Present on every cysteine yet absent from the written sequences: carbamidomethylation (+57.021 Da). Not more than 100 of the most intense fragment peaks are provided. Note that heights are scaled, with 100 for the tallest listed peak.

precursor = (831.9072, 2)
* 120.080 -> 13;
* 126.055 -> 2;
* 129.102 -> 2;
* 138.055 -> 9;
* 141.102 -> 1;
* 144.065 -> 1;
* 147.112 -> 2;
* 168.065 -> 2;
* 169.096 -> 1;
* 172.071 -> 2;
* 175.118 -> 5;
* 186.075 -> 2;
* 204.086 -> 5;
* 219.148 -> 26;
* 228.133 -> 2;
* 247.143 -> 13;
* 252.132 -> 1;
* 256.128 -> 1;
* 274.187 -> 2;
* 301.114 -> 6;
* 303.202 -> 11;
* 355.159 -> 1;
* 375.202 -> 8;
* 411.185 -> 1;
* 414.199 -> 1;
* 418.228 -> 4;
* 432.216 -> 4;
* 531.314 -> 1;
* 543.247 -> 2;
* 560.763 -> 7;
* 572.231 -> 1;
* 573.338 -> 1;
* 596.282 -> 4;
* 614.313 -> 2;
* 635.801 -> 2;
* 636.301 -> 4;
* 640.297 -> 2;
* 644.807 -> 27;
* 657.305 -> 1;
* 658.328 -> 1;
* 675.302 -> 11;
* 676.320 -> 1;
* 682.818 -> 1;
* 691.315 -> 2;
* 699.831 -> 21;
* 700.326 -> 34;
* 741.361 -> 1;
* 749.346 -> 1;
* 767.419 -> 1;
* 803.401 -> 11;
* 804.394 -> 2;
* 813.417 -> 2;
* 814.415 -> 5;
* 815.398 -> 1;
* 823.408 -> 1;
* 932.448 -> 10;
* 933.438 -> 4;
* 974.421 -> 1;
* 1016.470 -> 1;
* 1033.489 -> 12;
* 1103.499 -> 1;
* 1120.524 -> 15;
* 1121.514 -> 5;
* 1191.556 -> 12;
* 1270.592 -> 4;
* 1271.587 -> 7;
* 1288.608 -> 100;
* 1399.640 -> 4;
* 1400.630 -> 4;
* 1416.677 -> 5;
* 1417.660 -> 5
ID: FVQPASTEKNEQER, probability 0.99
Mods: none
Precursor mass error: -0.6 ppm
Share of listed intensity explained: 78%
Bonds covered: 10 of 13
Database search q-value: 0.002
Measured neutral mass: 1661.800 Da
Peptide ends: one end was not made by the enzyme
Explained peaks: 120.080 -> Imm-F, 141.102 -> internal PA-CO, 169.096 -> internal PA, 175.118 -> y1, 219.148 -> a2, 228.133 -> internal VQ, 247.143 -> b2, 256.128 -> internal PAS, 375.202 -> b3, 432.216 -> y3, 543.247 -> y4-H2O, 560.763 -> y9++, 596.282 -> y10++, 614.313 -> internal PASTEK, 635.801 -> y11-H2O++, 636.301 -> y11-NH3++, 644.807 -> y11++, 675.302 -> y5, 699.831 -> y12-H2O++, 700.326 -> y12-NH3++, 803.401 -> y6, 932.448 -> y7, 1016.470 -> y8-NH3, 1033.489 -> y8, 1103.499 -> y9-NH3, 1120.524 -> y9, 1191.556 -> y10, 1270.592 -> y11-H2O, 1271.587 -> y11-NH3, 1288.608 -> y11, 1399.640 -> y12-NH3, 1416.677 -> y12

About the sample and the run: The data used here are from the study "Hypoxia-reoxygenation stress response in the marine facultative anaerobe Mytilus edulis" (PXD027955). Sampled organism(s): Mytilus edulis. Sample conditions: material: digestive gland mitochondria; extract: phosphoprotein enrichment; treatment: hypoxia-reoxygenation (10 min anoxia, 15 min reoxygenation). Peptides were produced with trypsin as the protease. Spectrometer: Q Exactive.